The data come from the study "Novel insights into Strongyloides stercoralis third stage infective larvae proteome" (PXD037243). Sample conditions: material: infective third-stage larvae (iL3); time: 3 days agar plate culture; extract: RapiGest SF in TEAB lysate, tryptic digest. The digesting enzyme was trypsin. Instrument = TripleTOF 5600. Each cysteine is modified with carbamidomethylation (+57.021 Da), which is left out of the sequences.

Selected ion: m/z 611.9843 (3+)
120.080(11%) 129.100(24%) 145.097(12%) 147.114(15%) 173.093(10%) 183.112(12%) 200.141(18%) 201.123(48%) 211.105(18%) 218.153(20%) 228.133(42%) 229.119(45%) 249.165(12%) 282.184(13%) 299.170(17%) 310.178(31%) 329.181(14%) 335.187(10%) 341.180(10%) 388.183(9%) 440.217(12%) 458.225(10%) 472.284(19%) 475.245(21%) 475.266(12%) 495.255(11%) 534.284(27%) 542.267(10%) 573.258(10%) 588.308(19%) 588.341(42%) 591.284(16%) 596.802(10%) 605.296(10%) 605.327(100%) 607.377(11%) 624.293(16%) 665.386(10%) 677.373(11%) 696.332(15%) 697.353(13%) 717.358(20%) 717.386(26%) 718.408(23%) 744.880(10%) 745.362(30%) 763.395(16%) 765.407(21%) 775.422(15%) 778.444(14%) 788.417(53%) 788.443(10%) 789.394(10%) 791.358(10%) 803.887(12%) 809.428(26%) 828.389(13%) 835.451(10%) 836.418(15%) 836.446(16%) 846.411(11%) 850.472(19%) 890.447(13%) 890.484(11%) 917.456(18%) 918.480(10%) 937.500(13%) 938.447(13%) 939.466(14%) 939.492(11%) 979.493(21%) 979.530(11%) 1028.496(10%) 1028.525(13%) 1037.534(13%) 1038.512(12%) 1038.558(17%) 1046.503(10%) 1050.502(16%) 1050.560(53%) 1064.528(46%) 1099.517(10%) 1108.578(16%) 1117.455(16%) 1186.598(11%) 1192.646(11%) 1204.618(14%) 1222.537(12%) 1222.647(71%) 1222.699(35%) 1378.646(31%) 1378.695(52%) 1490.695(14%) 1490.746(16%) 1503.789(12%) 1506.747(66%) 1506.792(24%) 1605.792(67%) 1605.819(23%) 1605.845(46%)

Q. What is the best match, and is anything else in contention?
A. {"EVVQGEKFEAEIQEAK": "99%"}

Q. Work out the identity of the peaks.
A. imm. F at 120.080; y1 at 147.114; y2-H2O at 200.141; a2 at 201.123; b2-H2O at 211.105; y2 at 218.153; b2 at 229.119; b3-H2O at 310.178; y3-H2O at 329.181; y4-NH3 at 458.225; y4 at 475.245; b5-H2O at 495.255; y10-NH3 2+ at 588.308; y5 at 588.341; b6-H2O at 624.293; y6 at 717.386; y13-H2O 2+ at 744.880; y13-NH3 2+ at 745.362; y7 at 788.417; b8 at 917.456; b9-H2O at 1028.496; b9 at 1046.503; y9 at 1064.528; y12 at 1378.695; y13 at 1506.747; y14 at 1605.819

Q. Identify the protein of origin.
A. Adenylate kinase isoenzyme 1 (A0AAF5DHI3), residues 270 to 285; the same sequence is also encoded elsewhere (other genes: 1).